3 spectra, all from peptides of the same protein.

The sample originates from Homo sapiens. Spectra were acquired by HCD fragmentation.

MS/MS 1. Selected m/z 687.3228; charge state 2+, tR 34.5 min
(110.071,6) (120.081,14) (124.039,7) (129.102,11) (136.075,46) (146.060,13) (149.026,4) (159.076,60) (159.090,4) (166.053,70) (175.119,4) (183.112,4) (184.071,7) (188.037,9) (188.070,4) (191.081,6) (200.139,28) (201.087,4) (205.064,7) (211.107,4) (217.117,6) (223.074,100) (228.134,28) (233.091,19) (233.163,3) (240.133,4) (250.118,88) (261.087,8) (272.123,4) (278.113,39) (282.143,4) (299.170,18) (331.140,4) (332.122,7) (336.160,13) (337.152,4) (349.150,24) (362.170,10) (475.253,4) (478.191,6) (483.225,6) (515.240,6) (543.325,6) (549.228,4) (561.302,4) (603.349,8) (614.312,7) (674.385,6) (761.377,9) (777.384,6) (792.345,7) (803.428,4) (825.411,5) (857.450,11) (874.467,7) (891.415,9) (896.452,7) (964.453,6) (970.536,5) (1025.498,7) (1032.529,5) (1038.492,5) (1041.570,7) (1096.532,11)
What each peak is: 120.081 -> immonium F | 136.075 -> immonium Y | 159.076 -> y2-CH4SO | 166.053 -> y1 | 200.139 -> AK internal | 201.087 -> AE internal | 205.064 -> y2-H2O | 223.074 -> y2 | 250.118 -> a2 | 261.087 -> b2-NH3 | 272.123 -> AEA internal | 278.113 -> b2 | 331.140 -> b3-H2O | 332.122 -> b3-NH3 | 336.160 -> y3 | 349.150 -> b3 | 362.170 -> DVF internal | 475.253 -> DVFL internal | 478.191 -> b4 | 483.225 -> y4 | 549.228 -> b5 | 792.345 -> b7 | 825.411 -> y7 | 891.415 -> b8 | 896.452 -> y8 | 1025.498 -> y9 | 1032.529 -> y10-CH4SO | 1038.492 -> b9 | 1096.532 -> y10
Likeliest peptide: NYAEAKDVFLGM(+15.99)
How sure: 99%
Competing matches: -

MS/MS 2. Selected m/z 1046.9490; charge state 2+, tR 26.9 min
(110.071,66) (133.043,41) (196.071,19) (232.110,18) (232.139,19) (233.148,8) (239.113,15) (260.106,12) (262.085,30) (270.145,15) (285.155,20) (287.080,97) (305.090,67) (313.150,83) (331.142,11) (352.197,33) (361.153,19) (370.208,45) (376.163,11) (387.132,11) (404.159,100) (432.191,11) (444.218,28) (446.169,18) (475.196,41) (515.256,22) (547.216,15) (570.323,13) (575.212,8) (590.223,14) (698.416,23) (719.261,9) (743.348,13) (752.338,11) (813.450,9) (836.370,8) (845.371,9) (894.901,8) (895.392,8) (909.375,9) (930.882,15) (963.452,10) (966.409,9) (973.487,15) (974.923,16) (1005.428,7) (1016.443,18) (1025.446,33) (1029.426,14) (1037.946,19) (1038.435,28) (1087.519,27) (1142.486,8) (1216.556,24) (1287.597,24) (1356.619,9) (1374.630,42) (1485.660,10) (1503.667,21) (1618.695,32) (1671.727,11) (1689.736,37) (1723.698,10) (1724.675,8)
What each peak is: 110.071 -> immonium H | 133.043 -> immonium C(cam) | 232.110 -> C(+57.02)V-CO internal | 233.148 -> y2 | 239.113 -> HT internal | 260.106 -> C(+57.02)V internal | 287.080 -> b2-H2O | 305.090 -> b2 | 331.142 -> C(+57.02)VA internal | 352.197 -> y3-H2O | 370.208 -> y3 | 376.163 -> a3 | 404.159 -> b3 | 446.169 -> C(+57.02)VAD internal | 475.196 -> b4 | 570.323 -> y5 | 590.223 -> b5 | 698.416 -> y6 | 719.261 -> b6 | 752.338 -> y13++ | 813.450 -> y7 | 836.370 -> y15-H2O++ | 845.371 -> y15++ | 894.901 -> y16++ | 930.882 -> b16++ | 966.409 -> y17-NH3++ | 973.487 -> y8 | 974.923 -> y17++ | 1037.946 -> parent-H2O++ | 1038.435 -> parent-NH3++ | 1087.519 -> y9 | 1216.556 -> y10 | 1287.597 -> y11 | 1356.619 -> y12-H2O | 1374.630 -> y12 | 1485.660 -> y13-H2O | 1503.667 -> y13 | 1618.695 -> y14 | 1671.727 -> y15-H2O | 1689.736 -> y15 | 1723.698 -> b15
Likeliest peptide: (+43.01)-TC(+57.02)VADESAENC(+57.02)DKSLHTL
How sure: 99%
Competing matches: -

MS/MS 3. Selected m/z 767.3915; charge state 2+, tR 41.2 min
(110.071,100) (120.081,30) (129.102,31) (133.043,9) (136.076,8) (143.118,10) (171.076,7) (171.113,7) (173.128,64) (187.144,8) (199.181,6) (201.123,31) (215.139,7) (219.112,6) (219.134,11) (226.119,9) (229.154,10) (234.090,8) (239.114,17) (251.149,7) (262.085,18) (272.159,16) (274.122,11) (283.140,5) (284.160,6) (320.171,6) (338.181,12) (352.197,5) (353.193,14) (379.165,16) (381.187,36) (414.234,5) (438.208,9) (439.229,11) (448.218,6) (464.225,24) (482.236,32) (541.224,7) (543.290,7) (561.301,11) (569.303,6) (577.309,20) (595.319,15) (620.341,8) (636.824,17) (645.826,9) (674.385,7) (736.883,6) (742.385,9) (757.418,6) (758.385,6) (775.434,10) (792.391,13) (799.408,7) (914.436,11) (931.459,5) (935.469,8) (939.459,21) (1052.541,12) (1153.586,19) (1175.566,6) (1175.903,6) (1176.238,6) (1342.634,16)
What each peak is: 110.071 -> immonium H | 120.081 -> immonium F | 133.043 -> immonium C(cam) | 187.144 -> TL-CO internal | 201.123 -> y2-H2O | 215.139 -> TL internal | 219.134 -> y2 | 226.119 -> b2-H2O | 234.090 -> C(+57.02)T-CO internal | 239.114 -> HT internal | 251.149 -> LH internal | 262.085 -> C(+57.02)T internal | 274.122 -> LC(+57.02) internal | 352.197 -> LHT internal | 353.193 -> a3 | 379.165 -> y3 | 381.187 -> b3 | 414.234 -> GDKL internal | 448.218 -> FGDK internal | 464.225 -> b4-H2O | 482.236 -> b4 | 569.303 -> b10-H2O++ | 595.319 -> b5 | 620.341 -> y5 | 636.824 -> y11-H2O++ | 645.826 -> y11++ | 742.385 -> b6 | 758.385 -> parent-H2O++ | 792.391 -> y7 | 799.408 -> b7 | 914.436 -> b8 | 939.459 -> y8 | 1052.541 -> y9 | 1153.586 -> y10
Likeliest peptide: (+43.01)-SLHTLFGDKLC(+57.02)TV
How sure: 99%
Competing matches: -

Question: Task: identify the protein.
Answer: Albumin (ALB, P02768).

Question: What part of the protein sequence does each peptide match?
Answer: TCVADESAENCDKSLHTL (76-93), SLHTLFGDKLCTV (89-101), NYAEAKDVFLGM (342-353).

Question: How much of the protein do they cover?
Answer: A total of 38 of 609 residues (6%).